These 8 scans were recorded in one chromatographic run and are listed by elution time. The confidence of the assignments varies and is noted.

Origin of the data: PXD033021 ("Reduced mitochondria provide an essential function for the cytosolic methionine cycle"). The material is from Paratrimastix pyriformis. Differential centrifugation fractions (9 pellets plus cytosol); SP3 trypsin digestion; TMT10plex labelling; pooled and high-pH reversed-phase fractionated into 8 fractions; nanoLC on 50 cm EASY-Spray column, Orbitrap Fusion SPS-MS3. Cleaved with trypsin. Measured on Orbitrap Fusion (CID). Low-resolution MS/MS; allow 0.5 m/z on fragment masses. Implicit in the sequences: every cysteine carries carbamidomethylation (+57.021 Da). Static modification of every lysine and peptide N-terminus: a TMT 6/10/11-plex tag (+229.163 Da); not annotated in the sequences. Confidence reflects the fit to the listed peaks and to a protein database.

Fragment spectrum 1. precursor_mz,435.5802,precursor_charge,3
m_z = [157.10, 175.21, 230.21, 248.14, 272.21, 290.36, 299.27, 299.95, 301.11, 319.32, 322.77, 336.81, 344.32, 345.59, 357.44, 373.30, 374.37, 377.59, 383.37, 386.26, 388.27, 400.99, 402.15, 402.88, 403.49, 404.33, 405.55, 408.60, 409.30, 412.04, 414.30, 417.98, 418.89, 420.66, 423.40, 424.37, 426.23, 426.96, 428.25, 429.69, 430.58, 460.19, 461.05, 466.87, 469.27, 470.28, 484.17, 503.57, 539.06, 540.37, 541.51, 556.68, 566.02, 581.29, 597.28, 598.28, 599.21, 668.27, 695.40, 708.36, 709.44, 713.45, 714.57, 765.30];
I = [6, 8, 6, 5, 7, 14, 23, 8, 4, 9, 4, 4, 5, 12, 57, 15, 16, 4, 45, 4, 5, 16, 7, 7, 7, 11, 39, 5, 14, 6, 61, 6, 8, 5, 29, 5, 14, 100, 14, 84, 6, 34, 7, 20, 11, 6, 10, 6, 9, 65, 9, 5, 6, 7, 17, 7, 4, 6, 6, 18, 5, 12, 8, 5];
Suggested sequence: APAAPAHSPTR, probability 90%
Modifications: only the fixed ones | Precursor error: -0.9 ppm | Cleavages seen: 7 of 10 | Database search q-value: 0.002 | Order not fixed by the main ion series: A1-A3, P9-T10
Annotation: 429.69 (p-H2O³⁺), 540.37 (b_4), 414.30 (b_7-H2O²⁺), 383.37 (y_7²⁺), 460.19 (y_4), 423.40 (b_7²⁺), 299.27 (y_5²⁺), 466.87 (b_8²⁺), 708.36 (b_6), 597.28 (y_5), 374.37 (y_7-H2O²⁺), 373.30 (y_3), 290.36 (y_5-H2O²⁺), 469.27 (b_3), 541.51 (b_4 13C), 319.32 (b_5²⁺), 175.21 (y_1), 418.89 (y_8²⁺), 598.28 (y_5 13C), 461.05 (y_4 13C), 668.27 (y_6), 157.10 (y_1-H2O), 709.44 (b_6 13C), 765.30 (y_7)

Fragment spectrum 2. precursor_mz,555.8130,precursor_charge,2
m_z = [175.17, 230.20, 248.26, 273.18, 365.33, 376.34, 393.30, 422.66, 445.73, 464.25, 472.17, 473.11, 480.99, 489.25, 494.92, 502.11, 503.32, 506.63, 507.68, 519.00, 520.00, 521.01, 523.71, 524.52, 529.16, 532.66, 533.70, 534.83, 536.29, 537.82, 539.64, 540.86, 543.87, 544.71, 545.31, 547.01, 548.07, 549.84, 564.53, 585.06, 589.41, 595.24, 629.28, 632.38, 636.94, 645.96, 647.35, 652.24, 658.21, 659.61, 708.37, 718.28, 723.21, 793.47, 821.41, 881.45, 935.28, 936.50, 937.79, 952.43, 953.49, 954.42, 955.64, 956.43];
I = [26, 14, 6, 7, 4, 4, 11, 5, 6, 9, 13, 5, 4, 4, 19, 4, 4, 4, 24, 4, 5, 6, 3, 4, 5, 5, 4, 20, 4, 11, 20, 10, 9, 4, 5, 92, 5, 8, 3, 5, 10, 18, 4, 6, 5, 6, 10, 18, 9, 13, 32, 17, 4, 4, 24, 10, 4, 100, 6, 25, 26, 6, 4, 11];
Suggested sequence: YAMLIDR, probability 80%
Annotation: 936.50 (b_6), 547.01 (p-H2O²⁺), 708.37 (b_4), 175.17 (y_1), 821.41 (b_5), 595.24 (b_3), 718.28 (y_6), 393.30 (b_1), 647.35 (y_5), 464.25 (b_2), 273.18 (y_2-NH3), 793.47 (a_5), 365.33 (a_1), 629.28 (y_5-H2O)

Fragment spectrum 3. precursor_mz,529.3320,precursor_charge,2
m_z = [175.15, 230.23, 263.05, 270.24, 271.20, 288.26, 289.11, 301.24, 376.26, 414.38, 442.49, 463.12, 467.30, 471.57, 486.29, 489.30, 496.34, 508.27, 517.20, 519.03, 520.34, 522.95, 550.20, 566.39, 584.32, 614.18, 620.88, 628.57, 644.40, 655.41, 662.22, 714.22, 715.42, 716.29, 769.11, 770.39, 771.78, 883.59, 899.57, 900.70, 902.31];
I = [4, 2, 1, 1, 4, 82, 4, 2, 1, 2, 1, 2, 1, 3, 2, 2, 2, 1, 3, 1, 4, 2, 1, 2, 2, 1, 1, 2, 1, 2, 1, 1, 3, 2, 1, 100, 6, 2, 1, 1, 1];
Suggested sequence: ALGLADLR, probability 90%
Modifications: only the fixed ones | Precursor error: +0.0 ppm | Cleavages seen: 4 of 7 | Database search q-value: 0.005 | Order not fixed by the main ion series: A1-L2, L4-D6
Annotation: 770.39 (b_6), 288.26 (y_2), 271.20 (y_2-NH3), 520.34 (p-H2O²⁺), 175.15 (y_1), 471.57 (b_3), 883.59 (b_7), 414.38 (b_2), 566.39 (b_4-H2O)

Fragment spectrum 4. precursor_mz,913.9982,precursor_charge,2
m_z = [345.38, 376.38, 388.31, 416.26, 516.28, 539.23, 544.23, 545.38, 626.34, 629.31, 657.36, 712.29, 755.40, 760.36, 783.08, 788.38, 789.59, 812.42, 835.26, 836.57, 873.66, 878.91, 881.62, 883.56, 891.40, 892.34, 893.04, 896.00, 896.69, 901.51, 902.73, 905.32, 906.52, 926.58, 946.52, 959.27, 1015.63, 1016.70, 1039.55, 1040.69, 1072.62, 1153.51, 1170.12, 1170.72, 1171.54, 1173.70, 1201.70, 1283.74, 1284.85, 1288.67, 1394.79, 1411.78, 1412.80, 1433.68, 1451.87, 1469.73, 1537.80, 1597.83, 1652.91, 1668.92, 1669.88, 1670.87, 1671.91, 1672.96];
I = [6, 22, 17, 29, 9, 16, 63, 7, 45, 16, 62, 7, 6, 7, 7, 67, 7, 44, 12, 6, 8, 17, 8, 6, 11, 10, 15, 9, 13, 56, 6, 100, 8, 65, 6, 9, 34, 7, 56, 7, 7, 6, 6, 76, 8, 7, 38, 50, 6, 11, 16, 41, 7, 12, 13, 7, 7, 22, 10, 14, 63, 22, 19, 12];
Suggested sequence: no reliable match

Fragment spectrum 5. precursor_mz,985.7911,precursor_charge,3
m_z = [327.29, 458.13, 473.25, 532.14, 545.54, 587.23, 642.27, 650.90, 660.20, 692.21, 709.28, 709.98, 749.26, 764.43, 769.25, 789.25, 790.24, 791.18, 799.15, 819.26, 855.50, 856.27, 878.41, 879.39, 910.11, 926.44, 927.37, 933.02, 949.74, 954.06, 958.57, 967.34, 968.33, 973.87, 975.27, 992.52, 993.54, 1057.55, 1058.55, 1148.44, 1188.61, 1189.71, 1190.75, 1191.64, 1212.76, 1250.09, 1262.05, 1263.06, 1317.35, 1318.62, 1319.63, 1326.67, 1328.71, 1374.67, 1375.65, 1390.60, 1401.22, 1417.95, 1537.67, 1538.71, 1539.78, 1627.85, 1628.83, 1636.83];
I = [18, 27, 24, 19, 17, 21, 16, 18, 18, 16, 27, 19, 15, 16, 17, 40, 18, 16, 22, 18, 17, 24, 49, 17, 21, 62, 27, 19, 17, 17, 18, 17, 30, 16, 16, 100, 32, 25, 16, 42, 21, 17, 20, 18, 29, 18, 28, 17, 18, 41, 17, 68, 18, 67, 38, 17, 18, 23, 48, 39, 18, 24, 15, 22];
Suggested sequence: unknown

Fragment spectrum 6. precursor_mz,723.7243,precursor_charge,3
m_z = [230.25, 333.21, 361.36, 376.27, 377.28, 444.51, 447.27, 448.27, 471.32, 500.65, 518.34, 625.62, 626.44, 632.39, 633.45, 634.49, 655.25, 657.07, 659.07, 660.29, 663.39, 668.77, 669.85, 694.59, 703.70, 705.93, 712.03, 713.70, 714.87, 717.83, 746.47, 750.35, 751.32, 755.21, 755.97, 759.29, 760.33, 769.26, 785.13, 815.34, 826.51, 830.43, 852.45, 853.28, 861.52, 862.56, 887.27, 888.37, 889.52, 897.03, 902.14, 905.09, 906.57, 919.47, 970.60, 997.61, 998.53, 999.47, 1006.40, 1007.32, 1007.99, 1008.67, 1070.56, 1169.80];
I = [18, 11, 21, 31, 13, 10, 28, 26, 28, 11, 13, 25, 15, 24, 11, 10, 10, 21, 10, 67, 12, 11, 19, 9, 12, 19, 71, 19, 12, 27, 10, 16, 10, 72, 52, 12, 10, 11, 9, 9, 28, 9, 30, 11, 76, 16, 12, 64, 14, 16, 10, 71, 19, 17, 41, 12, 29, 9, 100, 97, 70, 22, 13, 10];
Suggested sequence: no confident match

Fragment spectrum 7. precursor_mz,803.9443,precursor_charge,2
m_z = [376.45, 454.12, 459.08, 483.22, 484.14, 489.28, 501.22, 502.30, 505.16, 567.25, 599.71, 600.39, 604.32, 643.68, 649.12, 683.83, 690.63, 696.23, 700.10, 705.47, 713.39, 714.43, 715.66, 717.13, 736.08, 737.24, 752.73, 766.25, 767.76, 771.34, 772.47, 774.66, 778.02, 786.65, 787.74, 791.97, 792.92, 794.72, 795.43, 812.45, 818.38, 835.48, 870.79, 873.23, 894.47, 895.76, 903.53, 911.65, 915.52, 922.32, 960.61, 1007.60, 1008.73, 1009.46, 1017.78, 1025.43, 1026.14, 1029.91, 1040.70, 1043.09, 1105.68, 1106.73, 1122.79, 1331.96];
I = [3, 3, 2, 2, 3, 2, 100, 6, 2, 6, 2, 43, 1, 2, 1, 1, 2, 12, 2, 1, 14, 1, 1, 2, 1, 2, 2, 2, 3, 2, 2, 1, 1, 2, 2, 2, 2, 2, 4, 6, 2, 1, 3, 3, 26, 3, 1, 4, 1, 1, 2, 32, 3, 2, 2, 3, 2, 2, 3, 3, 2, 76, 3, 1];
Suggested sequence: unknown

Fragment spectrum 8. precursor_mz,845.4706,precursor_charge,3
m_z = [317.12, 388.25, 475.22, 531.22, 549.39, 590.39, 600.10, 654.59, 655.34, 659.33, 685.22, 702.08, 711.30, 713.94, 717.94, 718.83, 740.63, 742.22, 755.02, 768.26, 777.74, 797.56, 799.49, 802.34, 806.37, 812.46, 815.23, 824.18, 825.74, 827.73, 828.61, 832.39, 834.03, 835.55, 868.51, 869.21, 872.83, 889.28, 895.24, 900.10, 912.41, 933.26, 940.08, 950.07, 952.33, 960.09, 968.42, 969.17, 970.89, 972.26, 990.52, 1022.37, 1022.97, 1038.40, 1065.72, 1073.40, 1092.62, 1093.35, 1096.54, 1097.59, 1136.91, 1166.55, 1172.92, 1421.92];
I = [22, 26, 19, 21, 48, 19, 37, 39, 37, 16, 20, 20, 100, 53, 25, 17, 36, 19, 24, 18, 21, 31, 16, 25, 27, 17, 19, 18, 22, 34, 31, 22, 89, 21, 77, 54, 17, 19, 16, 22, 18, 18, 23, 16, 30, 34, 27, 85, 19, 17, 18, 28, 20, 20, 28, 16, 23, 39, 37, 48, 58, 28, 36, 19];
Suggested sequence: none found